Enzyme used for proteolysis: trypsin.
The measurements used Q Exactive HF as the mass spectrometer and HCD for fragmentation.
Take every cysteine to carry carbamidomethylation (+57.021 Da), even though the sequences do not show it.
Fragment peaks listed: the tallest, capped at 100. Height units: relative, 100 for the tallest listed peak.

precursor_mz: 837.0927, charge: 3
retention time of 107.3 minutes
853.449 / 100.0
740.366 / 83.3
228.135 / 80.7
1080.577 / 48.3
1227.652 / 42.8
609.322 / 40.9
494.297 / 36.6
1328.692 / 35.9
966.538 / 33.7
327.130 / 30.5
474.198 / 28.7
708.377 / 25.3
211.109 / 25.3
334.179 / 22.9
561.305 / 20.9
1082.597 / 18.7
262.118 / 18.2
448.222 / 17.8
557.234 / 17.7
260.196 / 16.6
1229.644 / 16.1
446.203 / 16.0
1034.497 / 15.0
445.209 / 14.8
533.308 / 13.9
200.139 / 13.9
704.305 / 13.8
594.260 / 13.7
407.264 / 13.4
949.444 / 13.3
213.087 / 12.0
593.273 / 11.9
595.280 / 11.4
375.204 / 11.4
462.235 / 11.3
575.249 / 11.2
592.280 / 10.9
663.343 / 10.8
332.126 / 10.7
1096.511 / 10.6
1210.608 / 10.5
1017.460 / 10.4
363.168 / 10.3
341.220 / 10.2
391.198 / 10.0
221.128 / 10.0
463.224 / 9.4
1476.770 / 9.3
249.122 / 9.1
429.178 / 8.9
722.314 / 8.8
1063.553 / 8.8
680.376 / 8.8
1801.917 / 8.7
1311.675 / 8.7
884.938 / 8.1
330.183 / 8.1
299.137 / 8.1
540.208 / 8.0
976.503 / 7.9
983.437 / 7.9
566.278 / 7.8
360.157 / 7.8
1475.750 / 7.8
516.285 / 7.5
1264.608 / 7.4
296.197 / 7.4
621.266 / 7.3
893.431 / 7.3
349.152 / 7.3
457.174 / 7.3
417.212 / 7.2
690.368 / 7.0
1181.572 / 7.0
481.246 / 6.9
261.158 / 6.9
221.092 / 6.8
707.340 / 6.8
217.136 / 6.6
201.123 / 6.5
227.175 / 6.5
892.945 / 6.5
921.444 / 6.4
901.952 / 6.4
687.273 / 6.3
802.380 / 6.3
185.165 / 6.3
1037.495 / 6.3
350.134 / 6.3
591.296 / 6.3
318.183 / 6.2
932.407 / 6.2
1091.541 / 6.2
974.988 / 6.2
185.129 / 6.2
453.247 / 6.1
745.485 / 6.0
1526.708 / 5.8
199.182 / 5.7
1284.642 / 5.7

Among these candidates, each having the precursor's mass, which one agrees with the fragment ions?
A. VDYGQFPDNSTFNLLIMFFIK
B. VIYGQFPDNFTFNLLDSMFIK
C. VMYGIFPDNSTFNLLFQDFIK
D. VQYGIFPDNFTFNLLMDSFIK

Option D. The b and y ion matches total 2 for A, 15 for B, 3 for C and 20 for D.

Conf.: 99%
Matched peaks:
199.18  int(LL-CO)
200.14  a2
211.11  b2-NH3
213.09  int(PD)
221.09  int(YG)
221.13  int(FT-CO)
227.18  int(LL)
228.14  b2
249.12  int(FT)
260.20  y2
261.16  int(IF)
262.12  int(NF)
318.18  int(GIF)
327.13  int(PDN)
332.13  int(DSF-H2O)
334.18  int(YGI)
341.22  int(NLL)
349.15  int(QYG)
350.13  int(DSF)
360.16  int(FPD)
363.17  int(NFT)
375.20  int(FNL)
391.20  b3
407.26  y3
448.22  b4
462.24  int(QYGI)
474.20  int(FPDN)
481.25  int(YGIF)
494.30  y4
533.31  a5
561.31  b5
575.25  int(PDNFT)
609.32  y5
680.38  a6
690.37  b6-H2O
708.38  b6
722.31  int(PDNFTF)
740.37  y6
853.45  y7
892.95  y15-NH3²⁺
966.54  y8
974.99  y16²⁺
1017.46  b9-NH3
1034.50  b9
1063.55  y9-NH3
1080.58  y9
1181.57  b10
1210.61  y10-NH3
1227.65  y10
1264.61  b11-H2O
1311.68  y11-NH3
1328.69  y11
1475.75  y12
1526.71  b13-NH3
1801.92  y15